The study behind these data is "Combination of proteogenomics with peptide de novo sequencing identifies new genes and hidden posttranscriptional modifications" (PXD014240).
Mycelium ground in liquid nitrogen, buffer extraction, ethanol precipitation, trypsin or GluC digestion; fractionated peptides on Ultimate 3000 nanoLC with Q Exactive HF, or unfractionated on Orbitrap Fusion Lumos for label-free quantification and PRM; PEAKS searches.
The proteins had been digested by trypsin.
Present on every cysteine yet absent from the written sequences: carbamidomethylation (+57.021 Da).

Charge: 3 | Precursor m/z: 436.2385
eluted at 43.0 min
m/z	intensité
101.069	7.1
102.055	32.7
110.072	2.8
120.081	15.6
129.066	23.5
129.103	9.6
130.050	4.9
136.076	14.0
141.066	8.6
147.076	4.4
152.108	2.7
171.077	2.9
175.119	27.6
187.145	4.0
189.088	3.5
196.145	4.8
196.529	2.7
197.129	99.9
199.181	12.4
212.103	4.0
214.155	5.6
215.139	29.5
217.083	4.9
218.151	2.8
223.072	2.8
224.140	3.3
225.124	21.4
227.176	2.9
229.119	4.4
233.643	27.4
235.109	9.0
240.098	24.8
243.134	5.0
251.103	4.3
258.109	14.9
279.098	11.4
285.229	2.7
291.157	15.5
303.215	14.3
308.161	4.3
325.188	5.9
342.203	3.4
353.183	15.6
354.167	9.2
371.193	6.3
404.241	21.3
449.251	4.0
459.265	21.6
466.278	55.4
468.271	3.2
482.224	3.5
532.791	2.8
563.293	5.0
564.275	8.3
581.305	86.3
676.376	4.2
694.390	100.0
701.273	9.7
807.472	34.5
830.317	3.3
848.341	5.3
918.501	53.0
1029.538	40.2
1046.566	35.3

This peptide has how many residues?
It has 10 residues.

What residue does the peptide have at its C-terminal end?
The residue is arginine (R).

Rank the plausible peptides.
ELEQLLDYKR, 99%

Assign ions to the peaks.
a1 102.06
immonium Y 136.08
y1 175.12
internal LL-CO 199.18
a2 215.14
b2-H2O 225.12
internal LL 227.18
internal LD 229.12
y3²⁺ 233.64
internal EQ-H2O 240.10
b2 243.13
internal DY-CO 251.10
internal EQ 258.11
internal DY 279.10
y4²⁺ 291.16
y2 303.22
internal LLD 342.20
internal LEQ-H2O 353.18
b3-H2O 354.17
internal LEQ 371.19
y6²⁺ 404.24
y3-NH3 449.25
y7-H2O²⁺ 459.27
y3 466.28
y7²⁺ 468.27
b4-H2O 482.22
y8²⁺ 532.79
y4-H2O 563.29
y4-NH3 564.28
y4 581.31
y5-H2O 676.38
y5 694.39
y6 807.47
y7-NH3 918.50
y8-H2O 1046.57

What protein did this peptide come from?
Endocytosis protein 3 (SMACR_01000, A0A8S8ZLS1), residues 326 to 335.